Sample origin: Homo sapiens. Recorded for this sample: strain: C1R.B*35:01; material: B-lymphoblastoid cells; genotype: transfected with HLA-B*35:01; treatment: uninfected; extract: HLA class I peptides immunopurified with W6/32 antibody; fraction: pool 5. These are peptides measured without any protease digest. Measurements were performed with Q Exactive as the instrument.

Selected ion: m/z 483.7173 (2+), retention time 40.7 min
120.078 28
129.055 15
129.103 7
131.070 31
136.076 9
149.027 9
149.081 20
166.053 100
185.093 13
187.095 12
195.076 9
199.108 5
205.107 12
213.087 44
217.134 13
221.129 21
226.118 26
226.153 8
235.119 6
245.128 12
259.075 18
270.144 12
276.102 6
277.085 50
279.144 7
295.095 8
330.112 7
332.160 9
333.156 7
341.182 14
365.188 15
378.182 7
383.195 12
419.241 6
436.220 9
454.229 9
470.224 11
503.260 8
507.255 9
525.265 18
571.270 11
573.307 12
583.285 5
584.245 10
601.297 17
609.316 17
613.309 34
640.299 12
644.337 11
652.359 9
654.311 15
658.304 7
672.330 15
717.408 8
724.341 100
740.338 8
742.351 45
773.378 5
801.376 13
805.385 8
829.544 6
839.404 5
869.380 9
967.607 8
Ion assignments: 166.053 (y1); 295.095 (y2); 245.128 (b2); 332.160 (b3); 601.297 (b6); 672.330 (b7); 801.376 (b8); 277.085 (y2-H2O); 571.270 (y6-CH4SO); 658.304 (y7-CH4SO); 583.285 (b6-H2O); 217.134 (a2); 644.337 (a7); 773.378 (a8); 270.144 (internal PTA); 341.182 (internal PTAA); 383.195 (internal PSPT); 454.229 (internal PSPTA); 470.224 (internal PTAAE); 525.265 (internal PSPTAA)
Plausible peptides:
- FPSPTAAEM[Oxidation]	secure
Error: +3.7 ppm | Bonds covered: 5 of 8 | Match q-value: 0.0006 | Protein: Mitochondrial fission factor (MFF, Q9GZY8) | Protein positions: 19-27 | Measured neutral mass: 965.420 Da | Order not shown by the fragments: F1-P2, P4-A6